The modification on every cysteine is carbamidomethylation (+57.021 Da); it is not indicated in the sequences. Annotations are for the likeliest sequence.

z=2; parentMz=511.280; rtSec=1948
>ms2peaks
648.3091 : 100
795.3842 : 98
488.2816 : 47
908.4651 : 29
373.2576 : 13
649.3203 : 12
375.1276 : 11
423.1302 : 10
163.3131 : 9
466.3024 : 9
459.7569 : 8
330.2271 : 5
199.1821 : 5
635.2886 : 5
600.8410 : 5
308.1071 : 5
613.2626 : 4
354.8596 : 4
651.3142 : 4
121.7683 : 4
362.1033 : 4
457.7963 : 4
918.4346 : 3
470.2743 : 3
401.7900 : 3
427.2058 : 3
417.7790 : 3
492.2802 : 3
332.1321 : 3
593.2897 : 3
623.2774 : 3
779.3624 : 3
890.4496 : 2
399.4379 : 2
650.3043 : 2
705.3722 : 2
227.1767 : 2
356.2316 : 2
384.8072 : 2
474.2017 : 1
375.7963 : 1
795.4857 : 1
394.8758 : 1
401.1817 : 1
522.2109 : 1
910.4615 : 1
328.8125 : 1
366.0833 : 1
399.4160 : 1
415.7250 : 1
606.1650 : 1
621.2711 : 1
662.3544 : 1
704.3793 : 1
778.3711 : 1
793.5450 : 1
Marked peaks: 373.2576 = y3, 488.2816 = y4, 648.3091 = y5, 795.3842 = y6, 908.4651 = y7, 227.1767 = b2, 470.2743 = y4-H2O, 890.4496 = y7-H2O, 356.2316 = b3-H2O, 199.1821 = a2, 308.1071 = int FC, 474.2017 = int CDVV
Hits:
* ILFCDVVR (confidence 99%)
Modifications: only the fixed ones
Molecular formula: C46H76N12O12S
Monoisotopic mass: 1020.5426 Da
Bonds covered: 5 of 7
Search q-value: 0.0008
Order not fixed by the main ion series: V6-R8

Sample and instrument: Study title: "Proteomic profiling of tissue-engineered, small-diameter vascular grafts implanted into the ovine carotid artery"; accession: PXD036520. Sample from Ovis aries. Protein digestion was performed with trypsin. Analysis was carried out on timsTOF Pro.